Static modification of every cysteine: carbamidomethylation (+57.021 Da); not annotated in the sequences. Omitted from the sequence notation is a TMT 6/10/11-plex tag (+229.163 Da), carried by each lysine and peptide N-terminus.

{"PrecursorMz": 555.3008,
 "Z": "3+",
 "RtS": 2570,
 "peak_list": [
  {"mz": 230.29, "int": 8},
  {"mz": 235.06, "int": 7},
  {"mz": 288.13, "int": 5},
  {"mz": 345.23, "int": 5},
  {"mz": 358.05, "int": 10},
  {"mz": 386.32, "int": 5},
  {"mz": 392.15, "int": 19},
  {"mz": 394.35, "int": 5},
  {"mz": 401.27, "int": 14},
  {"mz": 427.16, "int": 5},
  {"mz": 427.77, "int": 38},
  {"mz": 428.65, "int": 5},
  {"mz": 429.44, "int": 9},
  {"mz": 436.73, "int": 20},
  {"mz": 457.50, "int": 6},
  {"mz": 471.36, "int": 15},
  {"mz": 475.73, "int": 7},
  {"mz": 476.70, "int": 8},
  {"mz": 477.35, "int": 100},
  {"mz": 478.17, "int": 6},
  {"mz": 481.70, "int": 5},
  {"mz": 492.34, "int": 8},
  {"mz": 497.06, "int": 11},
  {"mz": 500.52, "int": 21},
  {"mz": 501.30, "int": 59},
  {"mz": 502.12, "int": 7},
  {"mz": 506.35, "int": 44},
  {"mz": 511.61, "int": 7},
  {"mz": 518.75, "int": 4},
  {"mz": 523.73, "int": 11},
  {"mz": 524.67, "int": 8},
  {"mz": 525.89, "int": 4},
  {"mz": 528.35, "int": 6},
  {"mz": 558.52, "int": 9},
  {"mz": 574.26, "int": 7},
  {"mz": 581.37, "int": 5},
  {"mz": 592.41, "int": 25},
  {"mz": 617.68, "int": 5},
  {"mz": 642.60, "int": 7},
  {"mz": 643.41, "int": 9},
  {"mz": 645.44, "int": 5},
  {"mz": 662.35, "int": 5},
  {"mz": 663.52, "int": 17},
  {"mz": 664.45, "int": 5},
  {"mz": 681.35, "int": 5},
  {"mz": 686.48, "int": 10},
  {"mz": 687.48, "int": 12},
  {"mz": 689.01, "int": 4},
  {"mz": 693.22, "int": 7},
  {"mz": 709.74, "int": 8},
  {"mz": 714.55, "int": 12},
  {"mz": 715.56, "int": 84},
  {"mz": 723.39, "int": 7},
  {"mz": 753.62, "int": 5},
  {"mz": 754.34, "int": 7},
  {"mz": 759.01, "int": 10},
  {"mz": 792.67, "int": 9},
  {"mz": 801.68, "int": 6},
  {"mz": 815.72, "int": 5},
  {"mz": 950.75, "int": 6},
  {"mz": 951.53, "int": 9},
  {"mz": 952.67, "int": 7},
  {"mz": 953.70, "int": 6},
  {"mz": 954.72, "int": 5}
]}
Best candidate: AEAAAASAEAKSE [firm]
Modified residues: only the fixed ones; Chemical formula: C64[13C]8H120N16[15N]2O26; Mass error: -1.5 ppm; Explained intensity: 42%; Bond coverage: 8 of 12; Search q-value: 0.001; Residues the ladder does not order: A1-A5
Peak annotations: 235.06 (y2), 358.05 (b6++), 401.27 (b7++), 427.77 (b8-H2O++), 436.73 (b8++), 492.34 (b9-H2O++), 501.30 (b3 or b9++), 592.41 (y3), 643.41 (b5), 645.44 (y4-H2O), 663.52 (y4), 664.45 (y4 13C), 714.55 (b6), 715.56 (b11++), 759.01 (b12++), 792.67 (y5), 801.68 (b7)

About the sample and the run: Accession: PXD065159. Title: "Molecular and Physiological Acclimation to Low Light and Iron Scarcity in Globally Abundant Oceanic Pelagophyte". The specimen is from Pelagomonas calceolata. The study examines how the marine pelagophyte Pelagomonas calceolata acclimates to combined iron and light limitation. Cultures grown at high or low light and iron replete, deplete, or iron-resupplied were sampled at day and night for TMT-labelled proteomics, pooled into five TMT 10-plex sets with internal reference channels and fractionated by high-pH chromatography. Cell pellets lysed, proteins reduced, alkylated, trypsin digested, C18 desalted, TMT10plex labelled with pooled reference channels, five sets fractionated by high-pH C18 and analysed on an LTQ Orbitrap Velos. The sample: strain: CCMP1756; material: cells; medium: Aquil synthetic seawater; mixed conditions: iron replete, deplete and resupply at high and low light, day and night, plus pooled reference; fraction: 10. The proteins were cleaved with trypsin. These are CID spectra acquired on LTQ Orbitrap Velos. MS2 resolution: low (0.5 m/z tolerance).